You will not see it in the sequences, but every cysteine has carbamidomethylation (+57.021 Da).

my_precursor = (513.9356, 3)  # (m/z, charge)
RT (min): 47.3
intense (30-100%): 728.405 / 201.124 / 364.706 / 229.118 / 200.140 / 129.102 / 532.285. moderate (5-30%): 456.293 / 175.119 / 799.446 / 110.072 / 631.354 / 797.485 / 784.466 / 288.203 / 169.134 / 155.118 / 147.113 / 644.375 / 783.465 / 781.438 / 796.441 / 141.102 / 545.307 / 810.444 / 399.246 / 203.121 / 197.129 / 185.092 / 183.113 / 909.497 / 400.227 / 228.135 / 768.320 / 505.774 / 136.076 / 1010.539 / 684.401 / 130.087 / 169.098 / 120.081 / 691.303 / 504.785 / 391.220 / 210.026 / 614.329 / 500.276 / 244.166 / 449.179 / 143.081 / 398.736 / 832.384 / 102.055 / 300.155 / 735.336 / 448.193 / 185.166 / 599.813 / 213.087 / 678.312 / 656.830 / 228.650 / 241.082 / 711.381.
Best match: NINSTTGAHVELQR 99%
Modified residues: none
Calculated mass: 1538.7801 Da
Bond coverage: 8 of 13
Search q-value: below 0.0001
Residues the ladder does not order: N1-I2, S4-T5, G7-A8, E11-Q13
Labelled peaks: 175.119 [y1+] | 545.307 [y4+] | 644.375 [y5+] | 781.438 [y6+] | 391.220 [y6++] | 909.497 [y8+] | 1010.539 [y9+] | 505.774 [y9++] | 599.813 [y11++] | 656.830 [y12++] | 228.135 [b2+] | 200.140 [a2+] | 102.055 [imm E] | 110.072 [imm H]
Likely co-fragmented peptide: DLAPVQQTR, charge 2, m/z 514.28; its peaks: 229.118 [b2+] | 300.155 [b3+] | 532.285 [y4+] | 631.354 [y5+] | 728.405 [y6+] | 799.446 [y7+]

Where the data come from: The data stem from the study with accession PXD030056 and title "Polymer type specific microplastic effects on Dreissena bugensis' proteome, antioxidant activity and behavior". This one is from Dreissena rostriformis bugensis. The proteins underwent trypsin digestion. Analysis was carried out on Q Exactive HF-X.